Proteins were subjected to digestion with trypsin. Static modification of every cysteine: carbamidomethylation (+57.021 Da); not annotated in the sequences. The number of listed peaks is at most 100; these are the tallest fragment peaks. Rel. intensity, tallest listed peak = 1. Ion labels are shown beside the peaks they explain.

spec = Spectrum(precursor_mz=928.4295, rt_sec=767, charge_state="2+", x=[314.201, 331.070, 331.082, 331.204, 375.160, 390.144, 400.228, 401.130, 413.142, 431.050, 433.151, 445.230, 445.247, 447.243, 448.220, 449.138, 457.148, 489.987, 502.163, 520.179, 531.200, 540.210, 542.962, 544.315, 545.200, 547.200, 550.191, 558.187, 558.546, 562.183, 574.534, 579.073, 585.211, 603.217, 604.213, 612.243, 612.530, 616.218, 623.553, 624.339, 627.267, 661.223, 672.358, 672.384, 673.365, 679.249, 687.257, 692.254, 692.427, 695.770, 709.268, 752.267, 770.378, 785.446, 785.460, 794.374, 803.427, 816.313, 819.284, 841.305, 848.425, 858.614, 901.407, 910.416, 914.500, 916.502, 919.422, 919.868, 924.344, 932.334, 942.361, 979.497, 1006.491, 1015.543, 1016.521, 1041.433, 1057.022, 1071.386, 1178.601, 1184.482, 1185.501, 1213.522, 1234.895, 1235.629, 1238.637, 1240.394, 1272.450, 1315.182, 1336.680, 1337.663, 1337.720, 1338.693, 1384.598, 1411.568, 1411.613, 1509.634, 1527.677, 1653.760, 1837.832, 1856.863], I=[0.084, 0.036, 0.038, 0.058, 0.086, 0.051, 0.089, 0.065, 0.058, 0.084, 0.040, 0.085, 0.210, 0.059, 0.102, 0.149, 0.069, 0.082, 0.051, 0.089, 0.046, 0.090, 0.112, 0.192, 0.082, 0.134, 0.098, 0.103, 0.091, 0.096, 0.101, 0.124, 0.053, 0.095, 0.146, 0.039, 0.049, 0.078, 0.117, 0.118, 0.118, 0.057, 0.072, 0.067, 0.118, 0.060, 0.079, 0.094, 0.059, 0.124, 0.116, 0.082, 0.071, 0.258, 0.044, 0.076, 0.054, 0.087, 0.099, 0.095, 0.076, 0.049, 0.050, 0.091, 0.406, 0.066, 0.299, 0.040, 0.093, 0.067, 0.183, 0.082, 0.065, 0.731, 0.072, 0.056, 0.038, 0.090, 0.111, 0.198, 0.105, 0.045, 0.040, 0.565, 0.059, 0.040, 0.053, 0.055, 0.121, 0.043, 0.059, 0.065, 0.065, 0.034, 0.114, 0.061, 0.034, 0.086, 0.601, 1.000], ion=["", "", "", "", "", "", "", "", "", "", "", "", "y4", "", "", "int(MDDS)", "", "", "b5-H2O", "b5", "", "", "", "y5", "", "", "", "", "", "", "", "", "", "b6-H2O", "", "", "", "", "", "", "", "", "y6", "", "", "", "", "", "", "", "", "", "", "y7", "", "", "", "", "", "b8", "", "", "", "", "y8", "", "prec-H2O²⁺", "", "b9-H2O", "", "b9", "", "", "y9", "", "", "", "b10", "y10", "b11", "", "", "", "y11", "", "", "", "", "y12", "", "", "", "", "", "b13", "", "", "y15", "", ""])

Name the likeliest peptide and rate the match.
AMDDSTGYTELQVNPSK
Est. probability: 99%

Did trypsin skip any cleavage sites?
Zero.

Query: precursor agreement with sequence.
Calculation gives m/z 928.4226, hence an error of +7.5 ppm.

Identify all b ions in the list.
b5, b8, b9, b10, b11 and b13.